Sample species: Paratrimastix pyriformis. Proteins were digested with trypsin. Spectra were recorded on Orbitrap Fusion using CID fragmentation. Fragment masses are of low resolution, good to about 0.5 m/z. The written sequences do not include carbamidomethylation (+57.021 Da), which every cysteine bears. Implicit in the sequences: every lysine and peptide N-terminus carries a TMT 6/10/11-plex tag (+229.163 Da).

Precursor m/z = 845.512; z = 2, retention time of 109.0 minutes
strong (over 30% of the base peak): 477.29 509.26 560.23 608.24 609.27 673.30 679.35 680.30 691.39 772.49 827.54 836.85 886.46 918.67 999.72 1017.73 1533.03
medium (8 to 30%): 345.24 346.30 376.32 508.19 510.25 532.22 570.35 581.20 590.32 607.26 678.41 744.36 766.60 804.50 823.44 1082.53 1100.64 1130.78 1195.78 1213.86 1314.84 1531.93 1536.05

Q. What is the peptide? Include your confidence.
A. {"SNELVNLTITK": "secure"}

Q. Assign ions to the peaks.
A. y1 376.32 | y2 477.29 | y7++ 509.26 | a3 532.22 | b3 560.23 | y3 590.32 | b4 673.30 | y10-H2O++ 678.41 | y4 691.39 | a5 744.36 | b5 772.49 | y5 804.50 | p-H2O++ 836.85 | b6 886.46 | y6 918.67 | b7 999.72 | y7 1017.73 | b8-H2O 1082.53 | b8 1100.64 | y8 1130.78 | b9-H2O 1195.78 | b9 1213.86 | b10 1314.84

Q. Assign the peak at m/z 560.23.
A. The ion b3 accounts for m/z 560.23: the first 3 residues (SNE), charge 1+.

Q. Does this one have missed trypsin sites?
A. No missed sites.

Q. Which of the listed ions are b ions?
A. b3, b4, b5, b6, b7, b8, b9 and b10.

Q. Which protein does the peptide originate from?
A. EF-hand domain-containing protein (PAPYR_7501, A0ABQ8UCX7), residues 52 to 62.